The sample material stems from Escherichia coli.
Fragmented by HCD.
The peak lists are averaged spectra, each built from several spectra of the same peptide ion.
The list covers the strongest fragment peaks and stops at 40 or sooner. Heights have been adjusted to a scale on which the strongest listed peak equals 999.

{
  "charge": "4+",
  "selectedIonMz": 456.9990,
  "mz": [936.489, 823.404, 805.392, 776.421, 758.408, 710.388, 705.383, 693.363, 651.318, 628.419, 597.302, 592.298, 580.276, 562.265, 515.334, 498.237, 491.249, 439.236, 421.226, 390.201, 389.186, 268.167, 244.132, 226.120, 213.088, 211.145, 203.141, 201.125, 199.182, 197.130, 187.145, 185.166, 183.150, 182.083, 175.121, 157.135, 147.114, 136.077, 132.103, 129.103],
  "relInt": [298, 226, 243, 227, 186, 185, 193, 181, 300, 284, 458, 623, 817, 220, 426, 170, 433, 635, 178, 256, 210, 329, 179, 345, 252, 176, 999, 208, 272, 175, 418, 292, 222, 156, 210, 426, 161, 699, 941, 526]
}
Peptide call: KYFPDATILALTTNEK (prob. 99%)
Mods: none; Elemental formula: C84H133N19O26; Calculated monoisotopic mass: 1823.9669 Da; Organism: Escherichia coli
Fragment ions: {"147.11": "y1", "390.20": "y3", "491.25": "y4", "592.30": "y5", "705.38": "y6", "776.42": "y7", "439.24": "b3", "651.32": "b5", "823.40": "b7", "936.49": "b8", "129.10": "y1-H2O", "758.41": "y7-H2O", "421.23": "b3-H2O", "805.39": "b7-H2O", "136.08": "immonium Y"}